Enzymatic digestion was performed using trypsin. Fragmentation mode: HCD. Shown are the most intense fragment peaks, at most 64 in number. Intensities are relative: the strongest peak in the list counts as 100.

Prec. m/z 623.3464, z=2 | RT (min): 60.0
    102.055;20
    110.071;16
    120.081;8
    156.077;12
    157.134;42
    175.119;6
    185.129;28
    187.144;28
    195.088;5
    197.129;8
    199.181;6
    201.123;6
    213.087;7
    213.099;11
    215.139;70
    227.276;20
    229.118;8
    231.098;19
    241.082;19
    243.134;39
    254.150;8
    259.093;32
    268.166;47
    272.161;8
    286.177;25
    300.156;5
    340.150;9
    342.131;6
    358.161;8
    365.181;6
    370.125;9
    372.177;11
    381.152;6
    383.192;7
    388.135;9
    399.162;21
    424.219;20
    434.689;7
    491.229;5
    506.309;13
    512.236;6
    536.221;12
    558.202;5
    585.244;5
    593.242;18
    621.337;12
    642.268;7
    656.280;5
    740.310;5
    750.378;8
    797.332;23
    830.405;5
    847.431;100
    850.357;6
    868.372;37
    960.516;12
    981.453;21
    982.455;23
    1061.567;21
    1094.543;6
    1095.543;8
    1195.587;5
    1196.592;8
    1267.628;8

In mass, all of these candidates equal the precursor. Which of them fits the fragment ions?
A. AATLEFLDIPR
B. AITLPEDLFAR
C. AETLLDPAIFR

B
b and y ions matched in the spectrum: 1 for A, 10 for B and 2 for C.

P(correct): 99%
What each peak is: {"y7": 847.431, "b3-H2O": 268.166, "a2": 157.134, "b2": 185.129, "b3": 286.177, "y9": 1061.567, "imm. E": 102.055, "y7 2+": 424.219, "y4": 506.309, "y8": 960.516, "y5": 621.337, "int. EDL-H2O": 340.150, "imm. F": 120.081, "y6": 750.378, "int. EDL": 358.161, "int. PED": 342.131, "y1": 175.119, "y7-NH3": 830.405}